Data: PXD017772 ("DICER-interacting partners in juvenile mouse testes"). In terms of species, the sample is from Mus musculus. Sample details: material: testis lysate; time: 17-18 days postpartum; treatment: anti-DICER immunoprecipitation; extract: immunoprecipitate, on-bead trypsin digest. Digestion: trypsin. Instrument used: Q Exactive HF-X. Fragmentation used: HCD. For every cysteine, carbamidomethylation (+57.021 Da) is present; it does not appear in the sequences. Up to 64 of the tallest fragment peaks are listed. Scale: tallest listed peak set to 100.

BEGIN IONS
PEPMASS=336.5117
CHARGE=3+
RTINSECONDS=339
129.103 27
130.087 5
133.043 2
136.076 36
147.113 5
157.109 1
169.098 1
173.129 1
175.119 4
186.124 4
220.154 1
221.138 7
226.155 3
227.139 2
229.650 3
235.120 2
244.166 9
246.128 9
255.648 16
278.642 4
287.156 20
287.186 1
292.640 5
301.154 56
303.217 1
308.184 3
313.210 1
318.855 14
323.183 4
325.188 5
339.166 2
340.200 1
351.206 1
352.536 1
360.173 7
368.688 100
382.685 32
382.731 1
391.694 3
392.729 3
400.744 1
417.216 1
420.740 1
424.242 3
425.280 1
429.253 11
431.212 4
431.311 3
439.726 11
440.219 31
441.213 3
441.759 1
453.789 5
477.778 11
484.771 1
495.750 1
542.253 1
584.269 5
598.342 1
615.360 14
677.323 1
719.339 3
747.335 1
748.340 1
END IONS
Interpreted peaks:
147.113,y1
244.166,y2
313.210,b2
157.109,b2(2+)
221.138,b3(2+)
301.154,b4(2+)
382.685,b5(2+)
431.212,b6(2+)
129.103,y1-H2O
130.087,y1-NH3
226.155,y2-H2O
227.139,y2-NH3
424.242,b3-NH3
584.269,b4-NH3
292.640,b4-NH3(2+)
747.335,b5-NH3
133.043,immonium C(cam)
136.076,immonium Y
First choice: RRQCYPK (confident)
Mods: only the fixed ones; Elemental formula: C42H70N16O11S; Monoisotopic mass: 1006.5131 Da; Precursor mass error: +0.2 ppm; Backbone bonds with an ion: 5 of 6; Source protein: Endoribonuclease Dicer (Dicer1, Q8R418); Protein's organism: Mus musculus; Order taken from the database: none